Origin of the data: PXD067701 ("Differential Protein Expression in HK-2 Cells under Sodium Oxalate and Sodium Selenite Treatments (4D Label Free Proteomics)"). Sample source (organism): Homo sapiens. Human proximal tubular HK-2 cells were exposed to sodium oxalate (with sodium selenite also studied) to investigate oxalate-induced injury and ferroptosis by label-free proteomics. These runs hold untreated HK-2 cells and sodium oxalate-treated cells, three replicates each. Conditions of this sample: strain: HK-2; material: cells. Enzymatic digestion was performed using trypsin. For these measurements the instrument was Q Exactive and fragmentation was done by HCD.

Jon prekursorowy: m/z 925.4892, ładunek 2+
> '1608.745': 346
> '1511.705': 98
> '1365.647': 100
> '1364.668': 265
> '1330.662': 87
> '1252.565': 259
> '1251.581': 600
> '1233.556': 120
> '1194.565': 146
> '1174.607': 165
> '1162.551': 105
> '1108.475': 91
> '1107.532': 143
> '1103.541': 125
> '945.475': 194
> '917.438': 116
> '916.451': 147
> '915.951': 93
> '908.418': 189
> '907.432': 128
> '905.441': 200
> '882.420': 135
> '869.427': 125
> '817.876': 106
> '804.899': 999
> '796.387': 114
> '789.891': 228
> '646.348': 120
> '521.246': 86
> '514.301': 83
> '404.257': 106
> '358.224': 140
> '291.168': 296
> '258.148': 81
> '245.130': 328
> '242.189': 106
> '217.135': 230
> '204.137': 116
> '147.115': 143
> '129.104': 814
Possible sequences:
1. LKPFLGSSDC[Carbamidomethyl]VNQISGK - confident
Formula: C80H132N22O26S; Precursor mass error: +12.7 ppm; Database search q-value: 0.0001; Observed mass: 1848.964 Da
Fragment assignments:
> '1608.745': 346 "y15"
> '1511.705': 98 "y14"
> '1365.647': 100 "unknown"
> '1364.668': 265 "y13"
> '1330.662': 87 "unknown"
> '1252.565': 259 "unknown"
> '1251.581': 600 "y12"
> '1233.556': 120 "y12-H2O"
> '1194.565': 146 "y11"
> '1174.607': 165 "unknown"
> '1162.551': 105 "unknown"
> '1108.475': 91 "unknown"
> '1107.532': 143 "y10"
> '1103.541': 125 "unknown"
> '945.475': 194 "unknown"
> '917.438': 116 "unknown"
> '916.451': 147 "unknown"
> '915.951': 93 "unknown"
> '908.418': 189 "unknown"
> '907.432': 128 "unknown"
> '905.441': 200 "y8"
> '882.420': 135 "unknown"
> '869.427': 125 "unknown"
> '817.876': 106 "unknown"
> '804.899': 999 "y15 2+"
> '796.387': 114 "y15-NH3 2+"
> '789.891': 228 "unknown"
> '646.348': 120 "y6"
> '521.246': 86 "unknown"
> '514.301': 83 "y5-H2O"
> '404.257': 106 "y4"
> '358.224': 140 "unknown"
> '291.168': 296 "y3"
> '258.148': 81 "int. LGS"
> '245.130': 328 "int. PF"
> '242.189': 106 "b2"
> '217.135': 230 "int. PF-CO"
> '204.137': 116 "y2"
> '147.115': 143 "y1"
> '129.104': 814 "y1-H2O"